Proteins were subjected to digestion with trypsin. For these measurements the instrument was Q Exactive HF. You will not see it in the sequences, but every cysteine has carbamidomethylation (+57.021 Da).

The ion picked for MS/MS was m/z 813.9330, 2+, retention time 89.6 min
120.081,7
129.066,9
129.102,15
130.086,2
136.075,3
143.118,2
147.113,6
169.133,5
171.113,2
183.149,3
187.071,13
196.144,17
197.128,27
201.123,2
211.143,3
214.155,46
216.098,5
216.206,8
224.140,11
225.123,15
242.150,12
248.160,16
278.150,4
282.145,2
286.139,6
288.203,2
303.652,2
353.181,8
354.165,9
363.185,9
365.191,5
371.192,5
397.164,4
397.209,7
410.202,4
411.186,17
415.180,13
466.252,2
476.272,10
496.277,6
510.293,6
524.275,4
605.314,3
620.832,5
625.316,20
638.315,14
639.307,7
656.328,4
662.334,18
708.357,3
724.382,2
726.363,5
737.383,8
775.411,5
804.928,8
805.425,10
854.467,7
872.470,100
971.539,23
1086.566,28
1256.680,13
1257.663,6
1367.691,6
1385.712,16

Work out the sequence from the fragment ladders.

The precursor ion (m/z 813.9330, charge 2+) has a neutral mass of 1625.851 Da.

From a start of water plus a proton (19.018), the y ions read from the C-terminal end:
y1 147.113: +128.095 = K
y2 248.160: +101.047 = T
y3 363.185: +115.025 = D
y4 476.272: +113.087 = L/I
y5 605.314: +129.042 = E
y6 662.334: +57.020 = G
y7 775.411: +113.077 = L/I
y8 872.470: +97.059 = P
y9 971.539: +99.069 = V
y10 1086.566: +115.027 = D
y12 1256.680: +170.114 = a mass that would fit A + V, or G + L/I
y13 1385.712: +129.032 = E
Spacing between the final y ion and MH+: 241.15 = a mass that would fit L/I + Q

With a proton (1.007) as the starting point, the b ladder from the N-terminus reads:
b2 242.150: +241.143 = a mass that would fit L/I + Q
b3 371.192: +129.042 = E
b(n) 656.328: +285.136 = a mass that would fit E + R, or V + W

Result: [gap 241.143]E[gap 170.114]DVPLGELDTK, incomplete where a mass is shown. L is written for L/I.

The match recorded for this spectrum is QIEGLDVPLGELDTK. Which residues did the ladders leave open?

241.143 = QI (calculated 241.143)
170.114 = GL (calculated 170.106)
Its calculated mass is 1625.851 Da, and the precursor gives 1625.851.

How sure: near certain
Assignments: 129.102: y1-H2O+, 130.086: y1-NH3+, 143.118: GL-CO internal, 147.113: y1+, 169.133: VP-CO internal, 171.113: GL internal, 183.149: PL-CO internal, 187.071: EG internal, 197.128: VP internal, 211.143: PL internal, 214.155: a2+, 224.140: b2-H2O+, 225.123: b2-NH3+, 242.150: b2+, 248.160: y2+, 286.139: GLD internal, 353.181: b3-H2O+, 354.165: b3-NH3+, 363.185: y3+, 371.192: b3+, 397.209: PLGE internal, 410.202: b4-H2O+, 411.186: b4-NH3+, 415.180: EGLD internal, 476.272: y4+, 510.293: PLGEL internal, 524.275: b5-NH3+, 605.314: y5+, 625.316: PLGELD internal, 638.315: b6-H2O+, 656.328: b6+, 662.334: y6+, 737.383: b7-H2O+, 775.411: y7+, 804.928: prec-H2O++, 805.425: prec-NH3++, 854.467: y8-H2O+, 872.470: y8+, 971.539: y9+, 1086.566: y10+, 1256.680: y12+, 1367.691: y13-H2O+, 1385.712: y13+